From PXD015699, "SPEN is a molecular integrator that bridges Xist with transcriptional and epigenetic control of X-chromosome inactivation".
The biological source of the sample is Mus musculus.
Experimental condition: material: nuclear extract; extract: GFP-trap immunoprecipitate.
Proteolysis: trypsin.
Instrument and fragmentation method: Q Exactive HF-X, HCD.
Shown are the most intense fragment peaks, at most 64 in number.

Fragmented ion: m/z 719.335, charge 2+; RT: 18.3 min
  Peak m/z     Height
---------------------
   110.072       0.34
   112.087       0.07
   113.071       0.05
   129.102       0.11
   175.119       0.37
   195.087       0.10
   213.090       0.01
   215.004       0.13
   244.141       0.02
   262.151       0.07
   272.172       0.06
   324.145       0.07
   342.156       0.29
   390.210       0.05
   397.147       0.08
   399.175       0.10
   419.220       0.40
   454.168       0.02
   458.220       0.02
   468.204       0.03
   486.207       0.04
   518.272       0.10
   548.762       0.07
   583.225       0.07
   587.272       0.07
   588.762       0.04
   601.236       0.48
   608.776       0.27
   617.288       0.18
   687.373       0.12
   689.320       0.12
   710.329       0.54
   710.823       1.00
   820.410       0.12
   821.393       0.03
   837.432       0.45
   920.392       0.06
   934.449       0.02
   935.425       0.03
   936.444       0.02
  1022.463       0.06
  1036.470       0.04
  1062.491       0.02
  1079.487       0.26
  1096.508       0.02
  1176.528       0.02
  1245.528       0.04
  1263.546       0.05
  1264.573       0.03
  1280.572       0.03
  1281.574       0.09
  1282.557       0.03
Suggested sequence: FGHGSDYRQQSR
Est. probability: 99%
Other contenders: -
Calculated mass: 1436.6545 Da
Cleavages seen: 9 of 11
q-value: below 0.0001
Protein: SAFB-like transcription modulator (Sltm, Q8CH25)
Residues: 754-765
Order taken from the database: F1-G2, Y7-R8
Identified fragments:
| m/z | ion |
|---|---|
| 110.07 | H immonium |
| 112.09 | R-NH3 immonium |
| 175.12 | y1 |
| 195.09 | internal GH |
| 244.14 | y2-H2O |
| 262.15 | y2 |
| 324.15 | b3-H2O |
| 342.16 | b3 |
| 390.21 | y3 |
| 397.15 | internal HGSD |
| 399.18 | b4 |
| 419.22 | y6++ |
| 468.20 | b5-H2O |
| 486.21 | b5 |
| 518.27 | y4 |
| 548.76 | y9++ |
| 583.23 | b6-H2O |
| 588.76 | b10++ |
| 601.24 | b6 |
| 608.78 | y10-NH3++ |
| 617.29 | y10++ |
| 710.33 | precursor-H2O++ |
| 710.82 | precursor-NH3++ |
| 820.41 | y6-NH3 |
| 837.43 | y6 |
| 920.39 | b8 |
| 934.45 | y7-H2O |
| 935.43 | y7-NH3 |
| 1022.46 | y8-NH3 |
| 1079.49 | y9-NH3 |
| 1096.51 | y9 |
| 1176.53 | b10 |
| 1245.53 | b11-H2O |
| 1263.55 | b11 |